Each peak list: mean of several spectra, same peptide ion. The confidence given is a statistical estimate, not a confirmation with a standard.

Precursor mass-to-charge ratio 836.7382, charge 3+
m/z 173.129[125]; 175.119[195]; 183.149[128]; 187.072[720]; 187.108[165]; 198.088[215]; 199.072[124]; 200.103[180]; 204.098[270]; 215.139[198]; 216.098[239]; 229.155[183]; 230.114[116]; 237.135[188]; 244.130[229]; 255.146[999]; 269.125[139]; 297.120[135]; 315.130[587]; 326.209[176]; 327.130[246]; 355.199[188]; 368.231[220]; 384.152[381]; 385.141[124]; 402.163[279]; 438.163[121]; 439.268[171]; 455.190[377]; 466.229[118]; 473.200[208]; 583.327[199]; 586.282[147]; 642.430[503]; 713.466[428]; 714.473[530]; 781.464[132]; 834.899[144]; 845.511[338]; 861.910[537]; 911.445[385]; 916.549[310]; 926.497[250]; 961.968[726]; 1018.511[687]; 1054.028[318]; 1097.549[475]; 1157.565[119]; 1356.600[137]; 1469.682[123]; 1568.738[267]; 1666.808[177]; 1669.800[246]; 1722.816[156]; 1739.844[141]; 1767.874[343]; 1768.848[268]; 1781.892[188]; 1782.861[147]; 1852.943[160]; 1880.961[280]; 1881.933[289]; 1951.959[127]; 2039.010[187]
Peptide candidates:
  DAQSALTVSETTFGRDFNEALVH | 99%
Calculated mass: 2507.1928 Da | Protein: Large ribosomal subunit protein uL4 (rplD, P60723) | Residues whose order the peaks leave open: D1-A2, S9-F13, G14-E19, V22-H23
Matched peaks: 187.072 -> b2; 187.108 -> internal-VS; 198.088 -> internal-QS-H2O; 200.103 -> internal-AQ; 215.139 -> internal-LT; 216.098 -> internal-QS; 237.135 -> y2-H2O; 255.146 -> y2; 297.120 -> b3-H2O; 315.130 -> b3; 368.231 -> y3; 384.152 -> b4-H2O; 385.141 -> b4-NH3; 402.163 -> b4; 439.268 -> y4; 455.190 -> b5-H2O; 473.200 -> b5; 586.282 -> b6; 861.910 -> y15++; 911.445 -> y16++; 961.968 -> y17++; 1018.511 -> y18++; 1054.028 -> y19++; 1097.549 -> y20++; 1157.565 -> y10; 1722.816 -> y15

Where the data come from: Organism(s): Escherichia coli. These are HCD spectra.